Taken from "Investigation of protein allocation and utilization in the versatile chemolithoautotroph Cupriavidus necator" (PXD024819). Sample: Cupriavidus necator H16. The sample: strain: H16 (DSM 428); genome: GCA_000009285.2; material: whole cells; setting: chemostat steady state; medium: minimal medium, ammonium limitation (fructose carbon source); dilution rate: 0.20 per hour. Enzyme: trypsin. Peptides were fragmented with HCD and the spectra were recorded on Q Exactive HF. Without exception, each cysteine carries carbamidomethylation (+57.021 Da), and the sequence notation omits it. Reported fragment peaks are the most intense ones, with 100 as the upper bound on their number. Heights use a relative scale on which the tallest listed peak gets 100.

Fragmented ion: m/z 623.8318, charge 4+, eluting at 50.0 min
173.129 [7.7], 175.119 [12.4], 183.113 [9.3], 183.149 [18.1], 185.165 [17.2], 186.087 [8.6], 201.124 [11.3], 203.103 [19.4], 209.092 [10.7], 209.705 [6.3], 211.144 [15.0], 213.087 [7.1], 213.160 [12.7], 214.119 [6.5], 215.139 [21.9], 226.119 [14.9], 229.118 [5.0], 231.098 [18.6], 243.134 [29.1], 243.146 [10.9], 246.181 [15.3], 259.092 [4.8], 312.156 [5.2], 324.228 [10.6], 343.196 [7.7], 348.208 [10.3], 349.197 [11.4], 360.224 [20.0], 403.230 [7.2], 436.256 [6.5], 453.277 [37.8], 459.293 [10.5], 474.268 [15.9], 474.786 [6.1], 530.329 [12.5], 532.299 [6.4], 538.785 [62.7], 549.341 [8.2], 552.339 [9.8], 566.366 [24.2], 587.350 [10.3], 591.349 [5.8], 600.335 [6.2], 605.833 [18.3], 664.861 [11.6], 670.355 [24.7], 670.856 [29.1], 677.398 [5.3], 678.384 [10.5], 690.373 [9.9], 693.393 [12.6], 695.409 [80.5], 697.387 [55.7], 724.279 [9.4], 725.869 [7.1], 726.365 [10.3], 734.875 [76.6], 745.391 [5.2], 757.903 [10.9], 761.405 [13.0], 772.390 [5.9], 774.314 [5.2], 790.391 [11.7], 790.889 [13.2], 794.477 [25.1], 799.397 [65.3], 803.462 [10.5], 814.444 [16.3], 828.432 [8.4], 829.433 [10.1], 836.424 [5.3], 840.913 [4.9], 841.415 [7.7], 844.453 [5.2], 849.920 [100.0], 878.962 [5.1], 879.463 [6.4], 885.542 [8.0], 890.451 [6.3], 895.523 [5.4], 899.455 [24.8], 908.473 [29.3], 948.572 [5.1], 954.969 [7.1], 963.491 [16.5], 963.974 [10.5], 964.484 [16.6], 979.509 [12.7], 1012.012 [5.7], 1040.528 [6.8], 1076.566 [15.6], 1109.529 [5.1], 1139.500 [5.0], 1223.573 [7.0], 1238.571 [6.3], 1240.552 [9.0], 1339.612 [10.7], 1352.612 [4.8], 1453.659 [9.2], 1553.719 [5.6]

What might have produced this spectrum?
NKPILEVTEEEFDRVYAVNVK
Estimated confidence: high
Could also be: nothing close

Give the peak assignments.
| m/z | ion |
|---|---|
| 849.92 | y14^2 |
| 695.41 | b6 |
| 734.88 | y12^2 |
| 799.40 | y13^2 |
| 243.13 | internal LE |
| 670.86 | y11^2 M+1 |
| 794.48 | b7 |
| 899.46 | y15^2 |
| 670.36 | y11^2 |
| 566.37 | b5 |
| 215.14 | internal LE-CO |
| 360.22 | y3 |
| 203.10 | internal TE-CO |
| 231.10 | internal TE |
| 605.83 | y10^2 |
| 183.15 | internal PI-CO |
| 246.18 | y2 |
| 211.14 | internal PI |
| 226.12 | b2-NH3 |
| 790.89 | y13-NH3^2 |
| 693.39 | y6 |
| 530.33 | y5 |
| 790.39 | y13-H2O^2 |
| 201.12 | internal VT |
| 243.15 | b2 |
| 324.23 | internal PIL |
| 459.29 | y4 |
| 963.97 | y16^2 |
| 678.38 | b6-NH3 |
| 348.21 | b6^2 |
| 726.37 | y12-NH3^2 |
| 552.34 | internal PILEV |
| 183.11 | internal VT-H2O |
| 549.34 | b5-NH3 |
| 173.13 | internal VT-CO |
| 343.20 | y3-NH3 |
| 841.42 | y14-NH3^2 |
| 725.87 | y12-H2O^2 |
| 213.09 | internal TE-H2O |
| 954.97 | y16-H2O^2 |
| 436.26 | b4-NH3 |
| 214.12 | internal VN |
| 532.30 | y9^2 |
| 890.45 | y15-H2O^2 |
| 474.79 | y8^2 |
| 1012.01 | y17-NH3^2 |
| 895.52 | b8 |
| 677.40 | b6-H2O |
| 229.12 | internal EV |
| 840.91 | y14-H2O^2 |
| 259.09 | internal EE |

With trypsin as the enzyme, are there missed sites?
1: after R14.

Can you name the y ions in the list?
y2, y3, y4, y5, y6, y8, y9, y10, y11, y12, y13, y14, y15 and y16.

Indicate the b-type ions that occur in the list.
b2, b5, b6, b7 and b8.